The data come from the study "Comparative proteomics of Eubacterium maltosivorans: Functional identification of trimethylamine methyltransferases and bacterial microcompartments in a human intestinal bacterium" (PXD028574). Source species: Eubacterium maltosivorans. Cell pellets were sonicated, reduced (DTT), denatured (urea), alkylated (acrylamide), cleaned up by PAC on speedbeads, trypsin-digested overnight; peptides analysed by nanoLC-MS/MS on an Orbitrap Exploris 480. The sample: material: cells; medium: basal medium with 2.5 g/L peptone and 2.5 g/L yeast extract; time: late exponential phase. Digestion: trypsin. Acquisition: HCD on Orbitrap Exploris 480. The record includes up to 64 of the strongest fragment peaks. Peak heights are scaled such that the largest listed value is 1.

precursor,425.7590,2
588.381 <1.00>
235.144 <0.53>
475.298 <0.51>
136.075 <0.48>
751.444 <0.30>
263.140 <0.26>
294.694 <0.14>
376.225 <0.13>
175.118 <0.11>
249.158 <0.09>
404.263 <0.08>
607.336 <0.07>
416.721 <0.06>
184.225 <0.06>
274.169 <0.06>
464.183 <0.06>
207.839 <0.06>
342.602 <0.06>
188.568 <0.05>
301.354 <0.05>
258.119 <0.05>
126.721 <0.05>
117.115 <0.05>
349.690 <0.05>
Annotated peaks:
- y1 +R, 175.118
- y3 +TK, 404.263
- y4 +A, 475.298
- y5 +I, 588.381
- y5++, 294.694
- y6 +Y, 751.444
- b2 +VY, 263.140
- b3 +I, 376.225
- a2, 235.144
- imm Y, 136.075
Proposed sequence: VYIATKR
Conf.: secure, 99%
Modified residues: none
Monoisotopic mass: 849.5072 Da
Intensity explained: 81%
Bonds covered: 5 of 6
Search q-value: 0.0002